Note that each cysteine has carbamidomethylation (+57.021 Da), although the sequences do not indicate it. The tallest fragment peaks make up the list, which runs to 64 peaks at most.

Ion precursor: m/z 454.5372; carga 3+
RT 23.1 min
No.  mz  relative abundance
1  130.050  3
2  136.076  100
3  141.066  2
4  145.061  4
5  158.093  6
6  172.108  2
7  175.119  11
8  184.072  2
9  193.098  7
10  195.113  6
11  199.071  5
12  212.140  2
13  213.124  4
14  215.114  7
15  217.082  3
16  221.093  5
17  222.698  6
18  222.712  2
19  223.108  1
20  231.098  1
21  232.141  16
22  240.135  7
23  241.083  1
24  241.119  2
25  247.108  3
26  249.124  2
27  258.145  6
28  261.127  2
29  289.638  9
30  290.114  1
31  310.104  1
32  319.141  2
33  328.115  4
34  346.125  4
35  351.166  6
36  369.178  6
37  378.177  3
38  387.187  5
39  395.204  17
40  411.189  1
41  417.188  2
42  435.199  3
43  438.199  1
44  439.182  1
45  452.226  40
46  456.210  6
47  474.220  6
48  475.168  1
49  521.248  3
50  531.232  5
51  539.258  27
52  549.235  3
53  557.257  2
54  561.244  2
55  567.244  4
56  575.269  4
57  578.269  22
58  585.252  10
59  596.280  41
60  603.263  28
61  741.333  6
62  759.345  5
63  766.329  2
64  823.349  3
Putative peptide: KEESEYGSGYGR, probability 99%
Modifications: none; Theoretical neutral mass: 1360.5895 Da; Precursor mass error: +0.2 ppm; Intensity explained: 86%; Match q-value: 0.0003; Protein: Uncharacterized protein At5g39570 family (KK1_037321, A0A151RFI4); Protein positions: 127-138; Species: Cajanus cajan; Precursor neutral mass: 1360.590 Da; Order not fixed by the main ion series: K1-E2
Marked peaks:
Imm-Y	136.076
int(GS)	145.061
y1-NH3	158.093
y1	175.119
int(YG-CO)	193.098
int(ES-H2O)	199.071
y2-NH3	215.114
int(ES)	217.082
int(YG)	221.093
y2	232.141
b2-H2O	240.135
b2-NH3	241.119
b2	258.145
y5-H2O++	261.127
y6-H2O++	289.638
int(EES-H2O)	328.115
int(EES)	346.125
b3-H2O	369.178
y3-NH3	378.177
b3	387.187
y3	395.204
y4-NH3	435.199
y4	452.226
b4-H2O	456.210
b4	474.220
int(EESE)	475.168
y5-H2O	521.248
y5	539.258
a5	575.269
y6-H2O	578.269
b5-H2O	585.252
y6	596.280
b5	603.263
y7-H2O	741.333
y7	759.345
b6	766.329
b7	823.349

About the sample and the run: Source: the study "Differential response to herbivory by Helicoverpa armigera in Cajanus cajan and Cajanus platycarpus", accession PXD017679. Organism of origin: Cajanus cajan. Leaf proteomes of pod borer susceptible Cajanus cajan and resistant wild relative Cajanus platycarpus are compared after Helicoverpa armigera herbivory. The design likely includes control and herbivore-fed leaves at time points such as 96 h. Proteolysis: trypsin. The mass spectrometer used for acquisition was Q Exactive HF.